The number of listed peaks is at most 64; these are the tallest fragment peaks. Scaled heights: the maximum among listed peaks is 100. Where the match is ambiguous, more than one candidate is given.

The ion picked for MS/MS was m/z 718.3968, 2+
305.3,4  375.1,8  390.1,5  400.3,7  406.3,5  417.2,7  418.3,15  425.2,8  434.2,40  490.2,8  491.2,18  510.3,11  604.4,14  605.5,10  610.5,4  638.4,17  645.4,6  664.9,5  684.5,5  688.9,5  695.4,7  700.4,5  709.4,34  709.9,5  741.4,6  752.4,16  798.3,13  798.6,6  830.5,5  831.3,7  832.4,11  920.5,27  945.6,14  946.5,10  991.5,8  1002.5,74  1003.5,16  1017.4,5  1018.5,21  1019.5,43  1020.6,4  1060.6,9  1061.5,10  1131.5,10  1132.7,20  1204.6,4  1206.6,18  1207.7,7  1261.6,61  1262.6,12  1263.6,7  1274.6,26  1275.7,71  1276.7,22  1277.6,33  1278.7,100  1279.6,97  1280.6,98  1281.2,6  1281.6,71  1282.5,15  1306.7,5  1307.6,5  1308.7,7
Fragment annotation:
y3 +LER: 417.2
y6 +PAV: 684.5
y7 +G: 741.4
y8 +G: 798.3
y9 +F: 945.6
y10 +G: 1002.5
b1 +[+304.2071]-E: 434.2
b2 +G: 491.2
b3 +F: 638.4
b4 +G: 695.4
b5 +G: 752.4
b7 +PA: 920.5
b8 +V: 1019.5
b9 +L: 1132.7
b10 +E: 1261.6
b6-H2O: 831.3
a1: 406.3
a3: 610.5
a8: 991.5
prec-H2O(2+): 709.4
y9 isotope: 946.5
y10 isotope: 1003.5
b8 isotope: 1020.6
b10 isotope: 1262.6
Assignment: [+304.2071]-EGFGGPAVLER - secure, 99%
Modifications: a TMTpro tag on the N-terminus
Chemical formula: C58[13C]7H103N15[15N]2O19
Monoisotopic mass: 1434.7792 Da
Error: -0.1 ppm
Intensity explained: 37%
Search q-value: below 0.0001
Observed mass: 1434.779 Da
Order not fixed by the main ion series: P6-A7

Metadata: Source organism: Streptomyces formicae. Experimental condition: material: whole-cell biomass; medium: SFM agar; time: 5 days growth. Proteins were subjected to digestion with trypsin. Fragmentation by CID; spectra measured on Orbitrap Eclipse. Fragment m/z values are accurate only to about 0.5.